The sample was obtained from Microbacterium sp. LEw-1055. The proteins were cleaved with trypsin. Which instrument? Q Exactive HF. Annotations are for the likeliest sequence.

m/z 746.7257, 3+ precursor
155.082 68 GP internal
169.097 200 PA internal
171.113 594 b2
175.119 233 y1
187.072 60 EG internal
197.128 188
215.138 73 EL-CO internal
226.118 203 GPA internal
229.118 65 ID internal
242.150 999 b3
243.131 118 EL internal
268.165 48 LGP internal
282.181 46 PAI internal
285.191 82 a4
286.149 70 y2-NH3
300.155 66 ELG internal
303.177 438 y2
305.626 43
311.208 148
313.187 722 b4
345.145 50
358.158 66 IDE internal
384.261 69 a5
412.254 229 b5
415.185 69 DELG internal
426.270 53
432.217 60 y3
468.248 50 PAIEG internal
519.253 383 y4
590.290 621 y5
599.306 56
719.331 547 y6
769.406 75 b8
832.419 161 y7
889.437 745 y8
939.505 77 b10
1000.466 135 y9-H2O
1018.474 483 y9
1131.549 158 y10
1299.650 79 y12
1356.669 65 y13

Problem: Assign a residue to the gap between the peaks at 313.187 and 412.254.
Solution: It works out to 99.067, which fits valine (V) (residue mass 99.068).

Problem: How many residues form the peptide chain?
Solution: Residues: 22.

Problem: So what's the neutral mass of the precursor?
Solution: From (m/z − 1.00728) × 3 we get 2237.155 Da.

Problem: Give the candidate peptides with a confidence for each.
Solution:
1. AVAAVIDELGPAIEGLEASEQR | 0.99

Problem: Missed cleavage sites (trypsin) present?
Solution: None present.

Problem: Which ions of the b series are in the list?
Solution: b2, b3, b4, b5, b8 and b10.